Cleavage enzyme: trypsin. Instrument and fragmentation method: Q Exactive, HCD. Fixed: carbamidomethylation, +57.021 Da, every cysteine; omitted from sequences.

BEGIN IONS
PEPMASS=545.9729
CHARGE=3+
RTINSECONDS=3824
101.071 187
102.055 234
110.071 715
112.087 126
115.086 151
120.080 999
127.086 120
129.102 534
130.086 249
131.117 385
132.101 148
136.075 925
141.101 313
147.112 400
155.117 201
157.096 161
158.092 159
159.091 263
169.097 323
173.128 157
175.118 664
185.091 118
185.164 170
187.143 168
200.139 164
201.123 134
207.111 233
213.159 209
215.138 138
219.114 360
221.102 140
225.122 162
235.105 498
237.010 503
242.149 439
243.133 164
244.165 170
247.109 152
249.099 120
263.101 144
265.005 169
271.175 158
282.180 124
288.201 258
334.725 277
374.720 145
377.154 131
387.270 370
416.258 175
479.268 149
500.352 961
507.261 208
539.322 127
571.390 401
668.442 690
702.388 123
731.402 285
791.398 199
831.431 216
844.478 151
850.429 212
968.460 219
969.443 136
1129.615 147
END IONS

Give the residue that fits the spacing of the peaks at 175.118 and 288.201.
Measured gap 113.083 versus residue mass 113.084: a match to leucine or isoleucine (L/I).

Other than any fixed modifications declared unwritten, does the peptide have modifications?
None.

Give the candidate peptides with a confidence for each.
IQQHPSYNPAIVLR 0.99

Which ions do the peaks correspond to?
[(500.352, "y4+"), (136.075, "Imm-Y"), (110.071, "Imm-H"), (668.442, "y6+"), (175.118, "y1+"), (242.149, "b2+"), (571.390, "y5+"), (387.270, "y3+"), (334.725, "y6++"), (288.201, "y2+"), (968.460, "b8+"), (507.261, "b4+"), (101.071, "Imm-Q"), (225.122, "b2-NH3+"), (158.092, "y1-NH3+"), (271.175, "y2-NH3+"), (479.268, "a4+"), (112.087, "Imm-R-NH3"), (282.180, "internal-PAI")]